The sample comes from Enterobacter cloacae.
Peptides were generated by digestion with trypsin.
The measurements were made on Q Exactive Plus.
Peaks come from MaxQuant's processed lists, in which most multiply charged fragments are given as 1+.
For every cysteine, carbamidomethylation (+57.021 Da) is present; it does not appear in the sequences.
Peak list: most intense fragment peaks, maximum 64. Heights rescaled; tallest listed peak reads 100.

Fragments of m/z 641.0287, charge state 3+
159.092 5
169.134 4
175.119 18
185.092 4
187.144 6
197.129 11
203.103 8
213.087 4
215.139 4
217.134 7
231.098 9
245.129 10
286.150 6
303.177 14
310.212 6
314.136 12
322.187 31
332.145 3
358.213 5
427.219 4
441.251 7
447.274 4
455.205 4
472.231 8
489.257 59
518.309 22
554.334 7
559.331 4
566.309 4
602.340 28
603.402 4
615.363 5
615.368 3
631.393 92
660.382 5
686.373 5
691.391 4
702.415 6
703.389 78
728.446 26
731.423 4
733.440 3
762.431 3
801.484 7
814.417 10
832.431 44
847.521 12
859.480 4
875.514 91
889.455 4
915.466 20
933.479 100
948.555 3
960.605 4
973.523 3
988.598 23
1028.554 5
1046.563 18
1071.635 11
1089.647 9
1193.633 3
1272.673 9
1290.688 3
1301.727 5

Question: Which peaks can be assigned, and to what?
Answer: y1 (175.119), y2 (303.177), y3 (489.257), y4 (602.340), y5 (703.389), y6 (832.431), y7 (933.479), y8 (1046.563), y9 (1193.633), y10 (1290.688), b3 (322.187), b5 (518.309), b6 (631.393), b7 (728.446), b8 (875.514), b9 (988.598), b10 (1089.647), y2-NH3 (286.150), y3-NH3 (472.231), y6-H2O (814.417), y7-H2O (915.466), y8-H2O (1028.554), y10-H2O (1272.673), b10-H2O (1071.635), b12-H2O (1301.727), a6 (603.402), a8 (847.521), a9 (960.605), int PV-CO (169.134), int IT-CO (187.144), int PV (197.129), int TE-CO (203.103), int TE-H2O (213.087), int IT (215.139), int PF-CO (217.134), int TE (231.098), int PF (245.129), int PVI (310.212), int TET-H2O (314.136), int TET (332.145), int IPF (358.213), int HPVI (447.274), int PVIPF (554.334), imm(W) (159.092)

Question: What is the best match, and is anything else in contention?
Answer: LAHPVIPFITETIWQR (99%)

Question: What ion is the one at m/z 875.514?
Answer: For m/z 875.514, the assignment is b8: the first 8 residues (LAHPVIPF), charge 1+.

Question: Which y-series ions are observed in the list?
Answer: y1, y2, y3, y4, y5, y6, y7, y8, y9 and y10.